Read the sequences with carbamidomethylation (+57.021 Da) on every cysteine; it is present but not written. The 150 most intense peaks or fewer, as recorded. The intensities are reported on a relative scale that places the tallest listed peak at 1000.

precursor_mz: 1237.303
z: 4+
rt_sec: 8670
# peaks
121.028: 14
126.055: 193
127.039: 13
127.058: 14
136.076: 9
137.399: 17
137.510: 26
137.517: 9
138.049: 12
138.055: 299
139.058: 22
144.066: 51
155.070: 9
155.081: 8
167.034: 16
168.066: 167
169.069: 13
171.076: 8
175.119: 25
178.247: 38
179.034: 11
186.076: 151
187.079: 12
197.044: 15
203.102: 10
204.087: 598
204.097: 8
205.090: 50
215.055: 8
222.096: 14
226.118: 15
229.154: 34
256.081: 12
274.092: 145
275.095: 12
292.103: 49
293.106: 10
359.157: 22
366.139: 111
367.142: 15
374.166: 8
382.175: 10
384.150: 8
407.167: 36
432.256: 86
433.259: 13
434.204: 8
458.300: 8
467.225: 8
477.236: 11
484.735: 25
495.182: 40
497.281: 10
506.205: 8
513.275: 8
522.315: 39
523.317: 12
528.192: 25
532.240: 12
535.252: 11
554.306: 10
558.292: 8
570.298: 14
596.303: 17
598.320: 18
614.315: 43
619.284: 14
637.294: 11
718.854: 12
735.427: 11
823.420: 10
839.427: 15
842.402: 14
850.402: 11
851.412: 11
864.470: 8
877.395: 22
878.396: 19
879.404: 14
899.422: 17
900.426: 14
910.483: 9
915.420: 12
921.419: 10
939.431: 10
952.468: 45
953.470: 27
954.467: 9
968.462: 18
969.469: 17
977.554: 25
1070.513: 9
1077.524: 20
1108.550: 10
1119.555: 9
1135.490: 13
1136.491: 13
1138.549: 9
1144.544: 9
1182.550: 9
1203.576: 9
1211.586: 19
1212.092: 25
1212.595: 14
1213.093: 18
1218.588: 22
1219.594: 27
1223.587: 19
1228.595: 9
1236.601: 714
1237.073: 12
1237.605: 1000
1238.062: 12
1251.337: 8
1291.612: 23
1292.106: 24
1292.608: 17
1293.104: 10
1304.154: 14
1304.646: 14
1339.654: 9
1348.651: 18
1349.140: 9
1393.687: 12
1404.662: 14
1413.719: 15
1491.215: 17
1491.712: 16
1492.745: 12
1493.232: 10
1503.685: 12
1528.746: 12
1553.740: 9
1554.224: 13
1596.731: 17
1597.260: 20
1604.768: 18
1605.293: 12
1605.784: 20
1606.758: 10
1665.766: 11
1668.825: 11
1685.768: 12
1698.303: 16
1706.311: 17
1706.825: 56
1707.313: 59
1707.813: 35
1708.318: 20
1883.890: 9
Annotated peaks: 175.119 = y(1) | 522.315 = y(4) | 735.427 = y(6) | 977.554 = y(8) | 1413.719 = y(12) | 1528.746 = y(13) | 1883.890 = y(16) | 1211.586 = y(21) 2+ | 1291.612 = y(22) 2+ | 1491.215 = y(26) 2+ | 1339.654 = y(23)-NH3 2+ | 138.055 = HexNAc fragment oxonium | 144.066 = HexNAc fragment oxonium | 168.066 = HexNAc-2H2O oxonium | 186.076 = HexNAc-H2O oxonium | 204.087 = HexNAc oxonium | 366.139 = HexHexNAc oxonium | 528.192 = Hex2HexNAc oxonium | 1604.768 = Y0 2+ | 1706.311 = Y1 2+ | 139.058 = HexNAc fragment oxonium iso1 | 169.069 = HexNAc-2H2O oxonium iso1 | 187.079 = HexNAc-H2O oxonium iso1 | 205.090 = HexNAc oxonium iso1 | 367.142 = HexHexNAc oxonium iso1 | 523.317 = y(4) iso1 | 1212.092 = y(21) 2+ iso1 | 1212.595 = y(21) 2+ iso2 | 1213.093 = y(21) 2+ iso3 | 1292.106 = y(22) 2+ iso1 | 1292.608 = y(22) 2+ iso2 | 1293.104 = y(22) 2+ iso3 | 1491.712 = y(26) 2+ iso1 | 1706.825 = Y1 2+ iso1 | 1707.313 = Y1 2+ iso2 | 1707.813 = Y1 2+ iso3
Proposed peptide: INGTQICPNDLVAFHDFSSDLENVPHLR plus an N-glycan near 1737 Da; its composition is open, taking the precursor as the M+1 isotope peak
Confidence: 0.90
Runners-up: none in contention
Observed mass: 4945.183 Da

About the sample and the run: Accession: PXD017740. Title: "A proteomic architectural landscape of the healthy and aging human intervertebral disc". The origin of the sample is Homo sapiens. Conditions of this sample: material: intervertebral disc; extract: 4M guanidine hydrochloride extract, tryptic peptides; fraction: high pH reversed-phase fraction 2. The digestion used trypsin. Instrument used: Orbitrap Fusion Lumos. Fragmentation used: HCD.